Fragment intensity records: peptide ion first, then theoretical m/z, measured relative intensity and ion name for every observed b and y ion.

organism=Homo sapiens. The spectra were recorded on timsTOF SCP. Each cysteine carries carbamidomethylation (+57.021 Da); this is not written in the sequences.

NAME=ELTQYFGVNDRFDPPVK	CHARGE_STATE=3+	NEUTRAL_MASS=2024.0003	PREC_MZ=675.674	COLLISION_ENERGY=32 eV
|mass/charge|Relative intensity|Ion|
|---:|---:|---:|
|440.287|80.3|y(4)|
|472.240|28.6|b(4)|
|622.325|100.0|y(11)^2|
|695.859|84.4|y(12)^2|
|777.391|53.1|y(13)^2|
|841.420|40.1|y(14)^2|
|841.894|22.4|b(14)^2|
|891.944|63.3|y(15)^2|
|948.486|18.4|y(16)^2|

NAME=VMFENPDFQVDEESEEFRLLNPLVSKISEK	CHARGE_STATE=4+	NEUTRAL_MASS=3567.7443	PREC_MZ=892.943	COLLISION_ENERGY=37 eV
|mass/charge|Relative intensity|Ion|
|---:|---:|---:|
|363.187|68.3|y(3)|
|500.806|61.9|y(9)^2|
|507.227|7.9|b(4)|
|621.270|100.0|b(5)|
|691.398|64.3|y(6)|
|790.467|67.5|y(7)|
|1000.604|78.6|y(9)|
|1108.477|48.4|b(9)|

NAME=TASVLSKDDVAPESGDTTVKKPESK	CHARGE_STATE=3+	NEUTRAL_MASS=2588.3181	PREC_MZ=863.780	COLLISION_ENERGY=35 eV
|mass/charge|Relative intensity|Ion|
|---:|---:|---:|
|234.145|100.0|y(2)|
|460.240|84.9|y(4)|
|472.277|97.0|b(5)|
|588.335|66.7|y(5)|
|687.404|61.6|b(7)|
|716.430|83.8|y(6)|
|1065.550|82.8|b(21)^2|
|1087.563|68.7|b(11)|

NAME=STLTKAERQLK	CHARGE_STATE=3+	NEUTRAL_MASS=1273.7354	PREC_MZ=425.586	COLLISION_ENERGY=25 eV
|mass/charge|Relative intensity|Ion|
|---:|---:|---:|
|403.219|37.3|b(4)|
|436.769|56.9|y(7)^2|
|444.251|73.7|b(8)^2|
|487.293|100.0|y(8)^2|
|543.835|61.2|y(9)^2|
|544.357|39.7|y(4)|
|594.359|61.2|y(10)^2|
|673.399|31.1|y(5)|
|744.436|38.7|y(6)|
|872.531|19.1|y(7)|
|973.579|4.8|y(8)|
|1015.553|22.0|b(9)|

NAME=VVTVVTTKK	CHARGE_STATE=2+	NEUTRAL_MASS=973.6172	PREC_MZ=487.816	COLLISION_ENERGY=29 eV
|mass/charge|Relative intensity|Ion|
|---:|---:|---:|
|376.255|100.0|y(3)|
|477.303|90.5|y(4)|
|576.372|54.4|y(5)|
|675.440|52.5|y(6)|
|776.488|79.1|y(7)|
|875.556|27.2|y(8)|

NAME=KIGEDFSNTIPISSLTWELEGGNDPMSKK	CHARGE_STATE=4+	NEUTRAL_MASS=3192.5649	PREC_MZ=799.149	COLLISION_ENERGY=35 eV
|mass/charge|Relative intensity|Ion|
|---:|---:|---:|
|496.738|90.4|b(9)^2|
|553.280|68.3|b(10)^2|
|590.333|13.9|y(5)|
|690.346|30.0|b(6)|
|777.378|32.6|b(7)|
|796.375|41.7|y(14)^2|
|896.433|100.0|y(16)^2|
|933.446|21.7|y(9)|
|939.949|40.0|y(17)^2|
|992.468|24.4|b(9)|
|996.491|41.7|y(18)^2|
|1045.017|46.5|y(19)^2|
|1105.552|22.6|b(10)|

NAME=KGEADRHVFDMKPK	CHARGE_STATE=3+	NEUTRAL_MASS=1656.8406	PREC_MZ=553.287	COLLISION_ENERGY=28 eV
|mass/charge|Relative intensity|Ion|
|---:|---:|---:|
|244.166|43.9|y(2)|
|315.166|37.4|b(3)|
|329.169|66.0|b(6)^2|
|372.261|35.1|y(3)|
|432.736|35.5|y(7)^2|
|447.233|36.6|b(8)^2|
|501.230|34.4|b(5)|
|501.266|48.5|y(8)^2|
|503.301|38.9|y(4)|
|520.767|56.5|b(9)^2|
|578.281|50.8|b(10)^2|
|579.316|30.5|y(9)^2|
|618.328|32.4|y(5)|
|636.830|32.1|y(10)^2|
|643.801|76.3|b(11)^2|
|657.331|3.4|b(6)|
|672.348|3.4|y(11)^2|
|707.848|100.0|b(12)^2|
|736.869|36.6|y(12)^2|
|756.375|45.0|b(13)^2|
|765.380|53.8|y(13)^2|
|765.396|30.5|y(6)|
|794.390|59.2|b(7)|
|864.465|19.8|y(7)|
|893.459|22.5|b(8)|
|1001.524|25.2|y(8)|
|1286.595|24.4|b(11)|

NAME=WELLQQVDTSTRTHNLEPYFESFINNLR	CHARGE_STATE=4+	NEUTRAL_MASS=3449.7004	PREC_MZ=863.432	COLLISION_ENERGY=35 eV
|mass/charge|Relative intensity|Ion|
|---:|---:|---:|
|388.724|75.2|y(6)^2|
|402.246|45.3|y(3)|
|432.240|100.0|y(7)^2|
|516.289|46.0|y(4)|
|542.297|37.2|b(4)|
|629.373|91.3|y(5)|
|776.441|24.8|y(6)|
|863.473|33.6|y(7)|
|992.516|35.0|y(8)|
|1302.648|57.7|y(10)|
|1411.675|6.6|b(23)^2|

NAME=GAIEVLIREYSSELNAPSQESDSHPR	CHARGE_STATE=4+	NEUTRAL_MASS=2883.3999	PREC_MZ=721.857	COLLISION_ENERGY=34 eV
|mass/charge|Relative intensity|Ion|
|---:|---:|---:|
|371.193|49.4|b(4)|
|470.261|47.5|b(5)|
|478.215|68.8|y(8)^2|
|496.263|91.9|y(4)|
|570.257|86.9|y(10)^2|
|583.345|71.9|b(6)|
|605.776|46.2|y(11)^2|
|611.290|79.4|y(5)|
|662.797|84.4|y(12)^2|
|696.429|63.8|b(7)|
|698.322|5.6|y(6)|
|719.339|60.6|y(13)^2|
|783.861|100.0|y(14)^2|
|827.364|28.8|y(7)|
|827.377|29.4|y(15)^2|
|870.893|68.8|y(16)^2|
|1042.455|14.4|y(9)|
|1139.508|39.4|y(10)|

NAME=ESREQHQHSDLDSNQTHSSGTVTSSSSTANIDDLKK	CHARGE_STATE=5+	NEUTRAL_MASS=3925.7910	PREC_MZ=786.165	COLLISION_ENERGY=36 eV
|mass/charge|Relative intensity|Ion|
|---:|---:|---:|
|388.292|66.9|y(3)|
|458.759|77.9|y(8)^2|
|503.319|50.9|y(4)|
|509.282|71.1|y(9)^2|
|618.346|46.6|y(5)|
|731.430|33.7|y(6)|
|733.870|100.0|y(14)^2|
|775.335|28.8|b(13)^2|
|832.356|5.5|b(14)^2|
|845.473|28.8|y(7)|
|916.510|41.7|y(8)|
|1017.557|50.3|y(9)|

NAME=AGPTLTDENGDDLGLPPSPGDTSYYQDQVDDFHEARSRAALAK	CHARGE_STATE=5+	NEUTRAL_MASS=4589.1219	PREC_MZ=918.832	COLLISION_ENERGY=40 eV
|mass/charge|Relative intensity|Ion|
|---:|---:|---:|
|785.368|85.4|b(8)|
|843.440|73.9|y(15)^2|
|964.982|100.0|y(17)^2|
|1186.486|71.9|b(12)|

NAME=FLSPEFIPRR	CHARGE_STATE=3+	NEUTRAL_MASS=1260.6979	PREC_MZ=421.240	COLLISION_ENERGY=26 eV
|mass/charge|Relative intensity|Ion|
|---:|---:|---:|
|261.160|33.7|b(2)|
|344.716|100.0|y(5)^2|
|409.238|62.9|y(6)^2|
|428.273|39.3|y(3)|
|457.764|73.0|y(7)^2|
|501.280|70.2|y(8)^2|
|557.822|85.4|y(9)^2|
|817.468|39.9|y(6)|
|1001.553|23.6|y(8)|